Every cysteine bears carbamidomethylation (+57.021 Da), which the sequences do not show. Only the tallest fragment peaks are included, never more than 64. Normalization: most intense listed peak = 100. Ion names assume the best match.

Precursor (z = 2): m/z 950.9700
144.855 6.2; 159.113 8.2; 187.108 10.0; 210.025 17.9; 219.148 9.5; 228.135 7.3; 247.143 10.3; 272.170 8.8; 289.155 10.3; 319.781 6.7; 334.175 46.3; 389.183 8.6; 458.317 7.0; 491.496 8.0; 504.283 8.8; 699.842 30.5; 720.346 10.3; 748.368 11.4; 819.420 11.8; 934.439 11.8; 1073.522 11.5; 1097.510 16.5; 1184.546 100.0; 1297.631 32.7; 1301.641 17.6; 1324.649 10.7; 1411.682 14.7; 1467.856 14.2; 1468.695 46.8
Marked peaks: 504.283 is y4 | 720.346 is y6 +SE | 819.420 is y7 +V | 934.439 is y8 +D | 1097.510 is y9 +Y | 1184.546 is y10 +S | 1297.631 is y11 +I | 1411.682 is y12 +N | 1468.695 is y13 +G | 187.108 is b2 +SV | 334.175 is b3 +F | 159.113 is a2 | 219.148 is int(VF-CO) | 228.135 is int(NI) | 247.143 is int(VF)
Top hit: SVFVGNISYDVSEDTIR (very strong, 99%)
Modified residues: none
Elemental formula: C83H129N21O30
Mass error: +2.1 ppm
Matched intensity: 67%
Cleavages seen: 11 of 16
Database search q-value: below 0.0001
Protein match: RRM domain-containing protein (cpf-2, O45577)
Species: Caenorhabditis elegans
Observed mass: 1899.925 Da

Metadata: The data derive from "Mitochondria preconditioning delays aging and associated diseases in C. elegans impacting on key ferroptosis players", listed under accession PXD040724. Source species: Caenorhabditis elegans. Experimental condition: material: whole worms; extract: tryptic digest of worm lysate. Proteins were proteolysed with trypsin. Source instrument: Q Exactive.